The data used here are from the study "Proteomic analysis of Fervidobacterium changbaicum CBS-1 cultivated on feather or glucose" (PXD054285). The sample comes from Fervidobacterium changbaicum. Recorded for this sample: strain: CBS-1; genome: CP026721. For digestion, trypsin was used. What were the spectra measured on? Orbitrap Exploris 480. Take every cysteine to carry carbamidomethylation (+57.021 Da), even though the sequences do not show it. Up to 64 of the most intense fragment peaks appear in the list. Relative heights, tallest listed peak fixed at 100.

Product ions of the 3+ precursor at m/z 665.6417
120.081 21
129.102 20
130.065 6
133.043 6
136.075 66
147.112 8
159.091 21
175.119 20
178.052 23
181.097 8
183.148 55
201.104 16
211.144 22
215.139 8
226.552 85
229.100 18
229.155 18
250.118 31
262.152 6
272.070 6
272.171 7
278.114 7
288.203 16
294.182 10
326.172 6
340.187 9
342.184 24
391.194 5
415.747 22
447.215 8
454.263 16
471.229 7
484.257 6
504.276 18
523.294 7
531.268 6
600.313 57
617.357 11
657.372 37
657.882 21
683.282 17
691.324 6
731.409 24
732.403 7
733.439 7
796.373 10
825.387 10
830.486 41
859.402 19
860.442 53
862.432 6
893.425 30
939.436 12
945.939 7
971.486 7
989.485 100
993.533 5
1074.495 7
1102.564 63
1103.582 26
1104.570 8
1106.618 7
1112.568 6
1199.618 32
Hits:
1. NYSVDRGFYPLGSCTMK (0.90)
Modifications: only the fixed ones
Elemental formula: C87H131N23O27S2
Calculated mass: 1993.9026 Da
Cleavages seen: 6 of 16
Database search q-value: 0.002
From protein: Probable glycine dehydrogenase (decarboxylating) subunit 2 (gcvPB, A0ABX5QRC0)
Residues: 59-75
Species: Fervidobacterium changbaicum
Observed mass: 1993.903 Da
Order taken from the database: N1-Y2, S3-F8, G12-M16
Fragment matches:
120.081 21 F immonium
129.102 20 y1-H2O
130.065 6 unknown
133.043 6 C(cam) immonium
136.075 66 Y immonium
147.112 8 y1
159.091 21 unknown
175.119 20 unknown
178.052 23 unknown
181.097 8 y3-H2O²⁺
183.148 55 unknown
201.104 16 unknown
211.144 22 unknown
215.139 8 unknown
226.552 85 unknown
229.100 18 unknown
229.155 18 unknown
250.118 31 a2
262.152 6 unknown
272.070 6 unknown
272.171 7 unknown
278.114 7 b2
288.203 16 unknown
294.182 10 unknown
326.172 6 unknown
340.187 9 unknown
342.184 24 unknown
391.194 5 unknown
415.747 22 unknown
447.215 8 y8²⁺
454.263 16 unknown
471.229 7 unknown
484.257 6 unknown
504.276 18 unknown
523.294 7 unknown
531.268 6 unknown
600.313 57 unknown
617.357 11 unknown
657.372 37 unknown
657.882 21 unknown
683.282 17 y6
691.324 6 unknown
731.409 24 unknown
732.403 7 unknown
733.439 7 unknown
796.373 10 y7
825.387 10 unknown
830.486 41 unknown
859.402 19 unknown
860.442 53 unknown
862.432 6 unknown
893.425 30 y8
939.436 12 b8
945.939 7 unknown
971.486 7 unknown
989.485 100 unknown
993.533 5 unknown
1074.495 7 unknown
1102.564 63 unknown
1103.582 26 unknown
1104.570 8 unknown
1106.618 7 unknown
1112.568 6 unknown
1199.618 32 unknown
Likely interfering peptide: MPIEENISELR, 2+, precursor 665.84. Ions: y1 175.119, b2 229.100, y2 288.203, b3 342.184, b4 471.229, y4 504.276, y6 731.409